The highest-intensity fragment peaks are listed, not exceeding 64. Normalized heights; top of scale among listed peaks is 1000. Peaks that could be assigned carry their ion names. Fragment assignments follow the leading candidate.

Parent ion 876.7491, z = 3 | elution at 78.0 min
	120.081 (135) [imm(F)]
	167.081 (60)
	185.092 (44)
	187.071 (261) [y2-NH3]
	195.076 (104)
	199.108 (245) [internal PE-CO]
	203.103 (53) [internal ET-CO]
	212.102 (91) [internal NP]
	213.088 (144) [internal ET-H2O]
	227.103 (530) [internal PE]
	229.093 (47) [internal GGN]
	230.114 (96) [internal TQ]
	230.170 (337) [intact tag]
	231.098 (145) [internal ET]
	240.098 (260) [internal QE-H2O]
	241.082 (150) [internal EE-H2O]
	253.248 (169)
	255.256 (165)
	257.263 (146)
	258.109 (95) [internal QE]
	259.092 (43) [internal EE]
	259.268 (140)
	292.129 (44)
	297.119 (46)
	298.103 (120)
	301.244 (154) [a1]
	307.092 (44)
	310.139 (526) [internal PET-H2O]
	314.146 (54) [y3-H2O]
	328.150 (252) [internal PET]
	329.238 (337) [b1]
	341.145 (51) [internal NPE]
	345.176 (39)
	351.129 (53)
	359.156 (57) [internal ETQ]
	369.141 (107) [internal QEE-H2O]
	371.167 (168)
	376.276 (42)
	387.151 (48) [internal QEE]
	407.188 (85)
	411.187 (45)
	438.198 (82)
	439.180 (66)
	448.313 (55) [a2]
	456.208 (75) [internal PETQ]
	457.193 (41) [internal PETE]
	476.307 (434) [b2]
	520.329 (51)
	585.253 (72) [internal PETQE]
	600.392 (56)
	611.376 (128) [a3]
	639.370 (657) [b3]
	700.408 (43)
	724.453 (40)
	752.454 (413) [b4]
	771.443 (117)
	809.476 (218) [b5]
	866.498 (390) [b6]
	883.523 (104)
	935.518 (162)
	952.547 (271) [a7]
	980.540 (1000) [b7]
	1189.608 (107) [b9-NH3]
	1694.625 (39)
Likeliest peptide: (tmt)-VFYLGGNPETEFPETQEEQQG
ID confidence: high, 90%
Lower-ranked matches: none in contention
Mods: a TMT 6/10/11-plex tag on the N-terminus
Elemental formula: C114[13C]4H171N26[15N]O41
Monoisotopic mass: 2627.2230 Da
Share of listed intensity explained: 78%
Bond coverage: 7 of 20
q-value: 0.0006
Neutral mass: 2627.225 Da
Specificity: one end was not made by the enzyme

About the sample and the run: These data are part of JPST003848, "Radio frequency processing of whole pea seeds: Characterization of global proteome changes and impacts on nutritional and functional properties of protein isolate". The sample analysed here came from Lathyrus oleraceus subsp. oleraceus. Conditions of this sample: material: seed protein isolate. The proteins had been digested by trypsin. Data acquired on Q Exactive.